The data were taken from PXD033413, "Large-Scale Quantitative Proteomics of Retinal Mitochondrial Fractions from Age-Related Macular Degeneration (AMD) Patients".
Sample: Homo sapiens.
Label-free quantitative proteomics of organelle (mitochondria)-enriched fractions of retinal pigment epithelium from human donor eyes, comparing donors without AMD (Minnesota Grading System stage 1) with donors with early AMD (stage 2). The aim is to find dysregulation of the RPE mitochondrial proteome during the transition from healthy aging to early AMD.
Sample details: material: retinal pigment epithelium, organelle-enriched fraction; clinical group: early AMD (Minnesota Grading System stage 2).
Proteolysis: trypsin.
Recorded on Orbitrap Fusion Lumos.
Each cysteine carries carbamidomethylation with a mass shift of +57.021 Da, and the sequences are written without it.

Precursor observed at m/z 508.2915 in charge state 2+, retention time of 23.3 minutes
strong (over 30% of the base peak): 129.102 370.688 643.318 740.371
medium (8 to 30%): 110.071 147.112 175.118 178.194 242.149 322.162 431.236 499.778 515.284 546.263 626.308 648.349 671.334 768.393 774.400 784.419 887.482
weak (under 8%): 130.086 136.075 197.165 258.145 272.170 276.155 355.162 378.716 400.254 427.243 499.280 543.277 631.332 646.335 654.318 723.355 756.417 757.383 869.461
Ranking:
  KLQEQLEK [confident]
Molecular formula: C44H78N12O15
Calculated mass: 1014.5710 Da
Share of listed intensity explained: 26%
Protein match: Ribosome-binding protein 1 (RRBP1, Q9P2E9)
Protein positions: 1390-1397
Taxon: Homo sapiens
Explained peaks:
ion	m/z
y1	147.112
y2	276.155
y5	646.335
y6	774.400
y7	887.482
b4	499.280
b7	869.461
y1-H2O	129.102
y1-NH3	130.086
y2-H2O	258.145
y6-NH3	757.383
precursor-NH3^2	499.778